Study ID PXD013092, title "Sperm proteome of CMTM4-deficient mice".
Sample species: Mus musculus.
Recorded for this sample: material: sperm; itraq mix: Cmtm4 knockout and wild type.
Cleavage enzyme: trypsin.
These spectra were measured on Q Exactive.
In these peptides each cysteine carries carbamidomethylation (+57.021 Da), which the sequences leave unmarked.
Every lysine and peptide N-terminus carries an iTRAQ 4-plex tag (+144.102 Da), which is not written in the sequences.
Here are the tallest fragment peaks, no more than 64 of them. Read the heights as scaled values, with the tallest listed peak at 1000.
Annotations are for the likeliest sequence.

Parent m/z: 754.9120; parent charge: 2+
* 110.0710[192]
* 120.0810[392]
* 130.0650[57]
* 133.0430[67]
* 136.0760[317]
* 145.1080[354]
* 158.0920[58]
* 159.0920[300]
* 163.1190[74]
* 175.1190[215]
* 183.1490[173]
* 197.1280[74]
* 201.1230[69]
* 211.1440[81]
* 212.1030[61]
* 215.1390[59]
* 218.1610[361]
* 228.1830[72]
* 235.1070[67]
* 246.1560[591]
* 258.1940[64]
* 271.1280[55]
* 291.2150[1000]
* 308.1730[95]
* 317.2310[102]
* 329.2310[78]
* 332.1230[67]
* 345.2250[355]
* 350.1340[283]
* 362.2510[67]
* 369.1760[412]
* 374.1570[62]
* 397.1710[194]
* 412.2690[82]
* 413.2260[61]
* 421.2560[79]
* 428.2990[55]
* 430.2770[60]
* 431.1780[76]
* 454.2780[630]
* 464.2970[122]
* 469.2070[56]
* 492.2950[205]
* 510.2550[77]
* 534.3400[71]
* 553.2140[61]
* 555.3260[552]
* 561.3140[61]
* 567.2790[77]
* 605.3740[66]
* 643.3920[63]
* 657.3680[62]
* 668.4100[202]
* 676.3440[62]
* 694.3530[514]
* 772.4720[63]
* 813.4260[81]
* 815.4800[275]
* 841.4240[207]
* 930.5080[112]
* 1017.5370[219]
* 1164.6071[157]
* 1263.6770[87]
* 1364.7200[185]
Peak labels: 291.2150 y_1+ +K; 454.2780 y_2+ +Y; 555.3260 y_3+ +T; 668.4100 y_4+ +L; 815.4800 y_5+ +F; 930.5080 y_6+ +D; 1017.5370 y_7+ +S; 1164.6071 y_8+ +F; 1263.6770 y_9+ +V; 246.1560 b_1+ +T; 345.2250 b_2+ +V; 492.2950 b_3+ +F; 694.3530 b_5+ +SD; 841.4240 b_6+ +F; 561.3140 b_4-H2O+; 676.3440 b_5-H2O+; 218.1610 a_1+; 317.2310 a_2+; 464.2970 a_3+; 813.4260 a_6+; 197.1280 internal-LT-H2O; 215.1390 internal-LT; 235.1070 internal-FS; 332.1230 internal-FSD-H2O; 350.1340 internal-FSD; 120.0810 imm. F; 136.0760 imm. Y; 145.1080 cleaved tag
Proposed peptide: TVFSDFLTYK
Match confidence: almost certain, 99%
Other possibilities: n/a
Modified residues: only the fixed ones; Precursor error: -4.7 ppm; Intensity explained: 67%; Cleavages seen: 9 of 9; Organism: Mus musculus; Neutral mass: 1507.809 Da; Order taken from the database: none